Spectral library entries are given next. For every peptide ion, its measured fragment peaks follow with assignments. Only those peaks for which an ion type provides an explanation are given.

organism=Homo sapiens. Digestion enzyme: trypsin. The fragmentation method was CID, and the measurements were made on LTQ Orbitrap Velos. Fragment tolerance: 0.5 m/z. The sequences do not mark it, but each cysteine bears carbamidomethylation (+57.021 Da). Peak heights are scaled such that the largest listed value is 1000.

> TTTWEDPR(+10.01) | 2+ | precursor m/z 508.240
1) 282.22=1000 "y2"
2) 734.29=390 "b6"
3) 712.32=238 "y5"
4) 813.35=233 "y6 or b7-H2O"
5) 185.11=152 "y1 or b2-H2O"
6) 735.27=151 "b6 iso1"
7) 526.22=136 "y4"
8) 716.27=131 "b6-H2O"
Match confidence: 99%

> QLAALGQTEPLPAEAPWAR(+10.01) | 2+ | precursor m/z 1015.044
1) 1117.43=1000 "y10"
2) 1118.47=655 "y10 iso1"
3) 907.38=637 "y8"
4) 908.34=388 "y8 iso1"
5) 1532.56=217 "y14"
6) 610.33=195 "y5"
7) 539.26=188 "y4"
8) 1533.67=170 "y14 iso1"
9) 1246.48=153 "y11"
10) 1347.60=128 "y12"
11) 1348.64=119 "y12 iso1"
12) 766.54=105 "b8-NH3 or y14++"
13) 739.36=93 "y6"
14) 894.35=86 "b9-H2O or y17++"
15) 1105.50=81 "b11-NH3"
16) 1475.69=71 "y13"
17) 480.26=63 "b5-NH3"
18) 1104.55=63 "b11-H2O"
19) 912.46=61 "b9"
20) 1229.47=58 "y11-NH3"
21) 1476.64=52 "y13 iso1"
22) 1228.58=51 "y11-H2O"
23) 367.28=51 "b4-NH3"
24) 1122.49=47 "b11"
25) 611.24=46 "y5 iso1"
26) 1473.71=43 "b15-NH3"
27) 1490.58=39 "b15"
28) 1645.66=37 "y15"
Match confidence: 99%

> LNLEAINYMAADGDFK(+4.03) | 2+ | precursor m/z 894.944
1) 1135.38=1000 "y10"
2) 858.31=713 "y8"
3) 1136.39=612 "y10 iso1"
4) 727.29=540 "y7"
5) 1021.26=448 "y9"
6) 656.26=368 "y6"
7) 1319.49=325 "y12"
8) 859.33=292 "y8 iso1"
9) 728.31=275 "y7 iso1"
10) 1248.49=247 "y11"
11) 1022.38=237 "y9 iso1"
12) 1320.43=224 "y12 iso1"
13) 470.07=220 "y4 or b4"
14) 585.27=192 "y5"
15) 524.22=168 "b5-NH3"
16) 1448.59=146 "y13"
17) 637.40=110 "b6-NH3"
18) 1118.47=104 "y10-NH3"
19) 341.27=102 "b3"
20) 1062.32=101 "b9"
21) 1133.36=101 "b10"
22) 657.21=95 "y6 iso1"
23) 931.42=89 "b8"
24) 541.13=88 "b5"
25) 298.26=85 "y2"
26) 654.28=81 "b6"
27) 1117.42=80 "y10-H2O"
28) 1134.24=77 "b10 iso1"
29) 1116.42=74 "b10-NH3"
30) 781.39=74 "y14++"
31) 1045.49=69 "b9-NH3"
32) 1004.45=63 "y9-NH3"
33) 751.44=61 "b7-NH3"
Match confidence: 99%

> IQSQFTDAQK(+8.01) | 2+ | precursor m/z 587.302
1) 932.47=1000 "y8"
2) 933.43=404 "y8 iso1"
3) 717.40=261 "y6"
4) 521.86=242 "y9-H2O++"
5) 845.46=170 "y7"
6) 242.20=155 "b2"
7) 914.42=153 "y8-H2O"
8) 828.47=107 "y7-NH3"
9) 469.21=82 "y4"
10) 718.40=76 "y6 iso1"
11) 354.30=75 "y3"
12) 225.19=57 "b2-NH3"
13) 846.44=46 "y7 iso1"
14) 1019.53=31 "b9"
15) 470.31=30 "y4 iso1"
16) 311.23=29 "b3-H2O"
17) 439.31=27 "b4-H2O"
18) 820.42=26 "b7"
Match confidence: 99%

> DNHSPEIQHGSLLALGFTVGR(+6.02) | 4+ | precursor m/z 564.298
1) 750.60=1000 "b14++"
2) 835.68=334 "b16++"
3) 642.40=247 "y6"
4) 624.37=211 "y6-H2O or y18-H2O+++"
5) 807.12=200 "b15++"
6) 585.21=189 "y5"
7) 606.48=163 "b17+++"
8) 438.32=136 "y4"
9) 640.17=115 "b18+++"
10) 667.30=90 "y13++ or b19-H2O+++"
11) 658.58=83 "b12++ or y13-H2O++"
12) 643.35=73 "y6 iso1"
13) 337.27=56 "y3"
14) 439.29=54 "y4 iso1"
Match confidence: 99%

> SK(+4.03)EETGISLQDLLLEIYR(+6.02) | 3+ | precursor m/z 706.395
1) 586.27=1000 "y4"
2) 812.45=501 "y6"
3) 457.27=403 "y3"
4) 749.40=299 "b7"
5) 587.28=264 "y4 iso1"
6) 653.55=255 "b12++"
7) 813.55=252 "y6 iso1"
8) 1040.44=173 "y8"
9) 344.30=160 "y2"
10) 750.39=145 "b7 iso1"
11) 949.45=137 "b9 or y16++"
12) 636.37=119 "b6"
13) 1041.57=107 "y8 iso1"
14) 596.98=107 "b11++"
15) 831.11=104 "b15++"
16) 925.48=88 "y7"
17) 887.97=83 "b16++"
18) 458.33=71 "y3 iso1"
Match confidence: 99%